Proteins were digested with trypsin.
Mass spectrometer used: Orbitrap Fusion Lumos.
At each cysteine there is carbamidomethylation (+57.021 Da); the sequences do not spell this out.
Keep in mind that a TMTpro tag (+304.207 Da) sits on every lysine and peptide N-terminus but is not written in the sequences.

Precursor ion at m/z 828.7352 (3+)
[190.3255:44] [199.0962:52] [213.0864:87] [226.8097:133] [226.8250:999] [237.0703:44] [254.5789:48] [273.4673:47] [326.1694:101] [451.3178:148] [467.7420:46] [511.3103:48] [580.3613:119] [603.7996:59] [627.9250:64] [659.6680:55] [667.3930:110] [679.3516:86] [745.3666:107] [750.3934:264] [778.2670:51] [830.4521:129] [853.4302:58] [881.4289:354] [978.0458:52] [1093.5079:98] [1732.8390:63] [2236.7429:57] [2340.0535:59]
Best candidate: GMWAMPDLMADMYSQ(deam)K
Match confidence: high, 99%
Modified residues: deamidation on Q15
Theoretical neutral mass: 2483.1854 Da
Intensity explained: 41%
Cleavages seen: 8 of 15
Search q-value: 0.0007
Measured neutral mass: 2483.184 Da
Residues the ladder does not order: G1-W3, P6-D7, L8-M12
Peak labels:
[190.3255:44](?) [199.0962:52](?) [213.0864:87](?) [226.8097:133](?) [226.8250:999](?) [237.0703:44](?) [254.5789:48](?) [273.4673:47](?) [326.1694:101](internal PDL) [451.3178:148](y1) [467.7420:46](?) [511.3103:48](?) [580.3613:119](y2) [603.7996:59](?) [627.9250:64](?) [659.6680:55](?) [667.3930:110](y3) [679.3516:86](b3) [745.3666:107](?) [750.3934:264](b4) [778.2670:51](?) [830.4521:129](y4) [853.4302:58](a5) [881.4289:354](b5) [978.0458:52](?) [1093.5079:98](b7) [1732.8390:63](?) [2236.7429:57](?) [2340.0535:59](?)